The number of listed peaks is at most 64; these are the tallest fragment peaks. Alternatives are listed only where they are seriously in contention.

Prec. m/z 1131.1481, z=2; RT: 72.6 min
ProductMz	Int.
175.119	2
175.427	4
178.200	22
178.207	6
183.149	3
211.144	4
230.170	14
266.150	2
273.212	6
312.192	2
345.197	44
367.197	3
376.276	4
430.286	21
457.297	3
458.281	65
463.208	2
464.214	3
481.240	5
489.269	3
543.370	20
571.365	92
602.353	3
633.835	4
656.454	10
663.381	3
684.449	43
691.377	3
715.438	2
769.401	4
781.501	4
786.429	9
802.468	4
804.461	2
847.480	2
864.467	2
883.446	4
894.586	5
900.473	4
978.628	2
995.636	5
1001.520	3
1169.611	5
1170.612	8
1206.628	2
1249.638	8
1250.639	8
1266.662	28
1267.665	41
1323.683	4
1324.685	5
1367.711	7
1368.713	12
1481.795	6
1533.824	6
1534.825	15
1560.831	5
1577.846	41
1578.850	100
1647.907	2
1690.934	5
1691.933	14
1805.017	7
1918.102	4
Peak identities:
y1	175.119
y3	463.208
y6	786.429
y7	900.473
y8	1001.520
y10	1169.611
y11	1266.662
y11++	633.835
y12	1367.711
y14	1577.846
y15	1690.934
b1	345.197
b2	458.281
b3	571.365
b4	684.449
b5	781.501
b6	894.586
b7	995.636
y6-NH3	769.401
y7-NH3	883.446
y11-NH3	1249.638
y14-NH3	1560.831
a2	430.286
a3	543.370
a4	656.454
internal LP-CO	183.149
internal LP	211.144
internal PPA	266.150
internal PIT	312.192
internal TPPA	367.197
internal PPATN	481.240
intact tag	230.170
y10 isotope	1170.612
y11-NH3 isotope	1250.639
y11 isotope	1267.665
Candidate: (tmt)-DLLLPITPPATNPLLQC(cam)R
How sure: secure
Modified residues: a TMT 6/10/11-plex tag on the N-terminus and carbamidomethylation on C17
Chemical formula: C99[13C]4H174N25[15N]O28S
Calculated mass: 2260.2816 Da
Error: +0.0 ppm
Explained intensity: 68%
Bond coverage: 13 of 17
Protein match: Mitochondrial amidoxime-reducing component 1 (Mtarc1, Q9CW42)
Position in protein: 136-153
Organism: Mus musculus
Stretches of unproven order: P9-A10, P13-L15, Q16-C17

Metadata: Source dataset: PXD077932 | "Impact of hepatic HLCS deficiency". Sampled organism(s): Mus musculus. Recorded for this sample: run type: fraction series; material: liver; genotype: Hlcs floxed; time: 24 h fasted; tmt mix: eGFP-injected control and iCre-injected Hlcs liver knockout; fraction: 12. Proteolytic enzyme: trypsin. Tandem mass spectra were obtained on Orbitrap Fusion Lumos by means of HCD fragmentation.